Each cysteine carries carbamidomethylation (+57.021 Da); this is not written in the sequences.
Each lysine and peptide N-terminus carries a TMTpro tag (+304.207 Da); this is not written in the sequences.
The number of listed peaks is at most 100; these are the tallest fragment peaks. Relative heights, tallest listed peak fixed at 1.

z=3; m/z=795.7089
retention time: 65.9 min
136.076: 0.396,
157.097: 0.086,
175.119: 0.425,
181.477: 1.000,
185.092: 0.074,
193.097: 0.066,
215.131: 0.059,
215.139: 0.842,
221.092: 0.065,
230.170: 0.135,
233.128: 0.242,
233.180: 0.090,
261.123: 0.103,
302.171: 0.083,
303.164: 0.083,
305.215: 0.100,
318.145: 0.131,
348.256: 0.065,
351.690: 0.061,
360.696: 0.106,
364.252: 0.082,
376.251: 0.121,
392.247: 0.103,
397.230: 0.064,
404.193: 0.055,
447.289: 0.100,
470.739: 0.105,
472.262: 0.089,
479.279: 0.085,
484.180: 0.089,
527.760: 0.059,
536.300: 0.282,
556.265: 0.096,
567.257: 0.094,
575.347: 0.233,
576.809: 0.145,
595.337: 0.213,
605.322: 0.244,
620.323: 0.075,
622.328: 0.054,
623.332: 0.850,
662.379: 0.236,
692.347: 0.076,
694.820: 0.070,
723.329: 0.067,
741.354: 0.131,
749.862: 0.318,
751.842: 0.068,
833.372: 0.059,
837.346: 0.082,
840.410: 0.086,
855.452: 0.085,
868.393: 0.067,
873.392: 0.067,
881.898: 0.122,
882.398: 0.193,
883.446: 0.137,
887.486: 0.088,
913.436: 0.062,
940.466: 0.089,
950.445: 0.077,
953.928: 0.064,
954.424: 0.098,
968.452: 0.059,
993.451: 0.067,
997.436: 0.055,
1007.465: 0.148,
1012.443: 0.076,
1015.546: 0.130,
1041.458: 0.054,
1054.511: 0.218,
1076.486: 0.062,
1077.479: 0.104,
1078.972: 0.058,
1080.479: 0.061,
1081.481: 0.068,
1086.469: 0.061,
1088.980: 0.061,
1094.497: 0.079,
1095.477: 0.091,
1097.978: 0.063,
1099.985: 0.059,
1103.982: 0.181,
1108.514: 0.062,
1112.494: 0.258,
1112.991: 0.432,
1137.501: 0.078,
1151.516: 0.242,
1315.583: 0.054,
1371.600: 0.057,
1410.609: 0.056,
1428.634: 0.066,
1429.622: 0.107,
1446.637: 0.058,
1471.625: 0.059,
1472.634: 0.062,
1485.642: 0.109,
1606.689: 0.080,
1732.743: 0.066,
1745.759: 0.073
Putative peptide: AAQSPQQHSSGDPTEEESPV
Est. probability: 99%
Mods: only the fixed ones; Cleavages seen: 13 of 19; Source protein: Monocarboxylate transporter 1 (Slc16a1, P53986)
Assignments: {"y2": 215.139, "y3": 302.171, "intact tag": 305.215, "a1": 348.256, "b1": 376.251, "b2": 447.289, "b3": 575.347, "b8(2+)": 576.809, "b9(2+)": 620.323, "b4": 662.379, "b11(2+)": 692.347, "b12-NH3(2+)": 741.354, "b12(2+)": 749.862, "b6": 887.486, "b15(2+)": 913.436, "b7": 1015.546, "b18-NH3(2+)": 1077.479}

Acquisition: The study's record names Homo sapiens and Mus musculus. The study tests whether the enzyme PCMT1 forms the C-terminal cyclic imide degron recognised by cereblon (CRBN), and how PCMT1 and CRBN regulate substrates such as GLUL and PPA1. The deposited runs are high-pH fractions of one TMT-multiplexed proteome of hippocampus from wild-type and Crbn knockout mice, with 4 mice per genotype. Proteins were cut into peptides with trypsin. Acquired on Orbitrap Eclipse with HCD.